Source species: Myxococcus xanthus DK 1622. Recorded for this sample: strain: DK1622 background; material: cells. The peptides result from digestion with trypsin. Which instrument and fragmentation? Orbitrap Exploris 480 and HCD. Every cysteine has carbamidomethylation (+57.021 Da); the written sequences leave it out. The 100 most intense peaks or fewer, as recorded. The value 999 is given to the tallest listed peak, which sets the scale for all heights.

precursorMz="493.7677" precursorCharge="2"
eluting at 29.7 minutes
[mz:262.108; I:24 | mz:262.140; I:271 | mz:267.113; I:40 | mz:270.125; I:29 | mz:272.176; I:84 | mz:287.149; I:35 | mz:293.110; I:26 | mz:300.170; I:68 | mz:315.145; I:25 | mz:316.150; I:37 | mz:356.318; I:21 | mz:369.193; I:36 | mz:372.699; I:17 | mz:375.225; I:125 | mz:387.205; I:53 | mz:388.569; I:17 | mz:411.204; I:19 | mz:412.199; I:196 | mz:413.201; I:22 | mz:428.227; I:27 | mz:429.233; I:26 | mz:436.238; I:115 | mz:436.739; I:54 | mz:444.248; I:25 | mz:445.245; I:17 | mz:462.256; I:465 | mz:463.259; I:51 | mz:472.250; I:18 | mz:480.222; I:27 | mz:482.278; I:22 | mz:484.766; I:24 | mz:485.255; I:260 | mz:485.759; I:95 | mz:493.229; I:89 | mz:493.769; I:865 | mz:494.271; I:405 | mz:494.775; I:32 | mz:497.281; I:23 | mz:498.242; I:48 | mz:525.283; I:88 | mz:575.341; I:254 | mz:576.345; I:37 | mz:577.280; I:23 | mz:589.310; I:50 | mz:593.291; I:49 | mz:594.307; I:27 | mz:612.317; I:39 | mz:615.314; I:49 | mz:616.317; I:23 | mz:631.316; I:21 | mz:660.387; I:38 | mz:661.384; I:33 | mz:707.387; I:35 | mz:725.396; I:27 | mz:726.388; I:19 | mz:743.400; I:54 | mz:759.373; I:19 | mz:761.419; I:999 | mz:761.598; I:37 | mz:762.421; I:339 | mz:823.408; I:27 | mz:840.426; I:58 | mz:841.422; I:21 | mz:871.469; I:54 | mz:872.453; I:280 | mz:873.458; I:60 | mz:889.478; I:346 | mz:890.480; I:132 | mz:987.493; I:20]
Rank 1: PQWISLDK
Probability correct: 99%
Intensity explained: 88%; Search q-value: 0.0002; From protein: Small ribosomal subunit protein uS4A (rpsD1, Q1D749); Residues: 170-177; Observed mass: 985.521 Da; Order taken from the database: none
Peaks accounted for: y_2 = 262.140, y_3 = 375.225, y_4 = 462.256, y_5 = 575.341, y_6 = 761.419, y_7 = 889.478, y_7^2 = 445.245, b_3 = 412.199, b_4 = 525.283, b_5 = 612.317, b_6 = 725.396, b_7 = 840.426, y_4-H2O = 444.248, y_6-NH3^2 = 372.699, y_7-H2O = 871.469, y_7-NH3 = 872.453, y_7-H2O^2 = 436.238, b_5-H2O = 594.307, b_6-H2O = 707.387, p-H2O^2 = 484.766, p-NH3^2 = 485.255, p^2 = 493.769, int WI-CO = 272.176, int QW-CO = 287.149, int WI = 300.170, int QW = 315.145, int SLD = 316.150, int WIS-H2O = 369.193, int WIS = 387.205, int QWI = 428.227, int ISLD = 429.233, b_3+i = 413.201, y_7-H2O^2+i = 436.739, y_4+i = 463.259, p-NH3^2+i = 485.759, p^2+i = 494.271, p^2+2i = 494.775, y_5+i = 576.345, y_6+i = 762.421, b_7+i = 841.422, y_7-NH3+i = 873.458, y_7+i = 890.480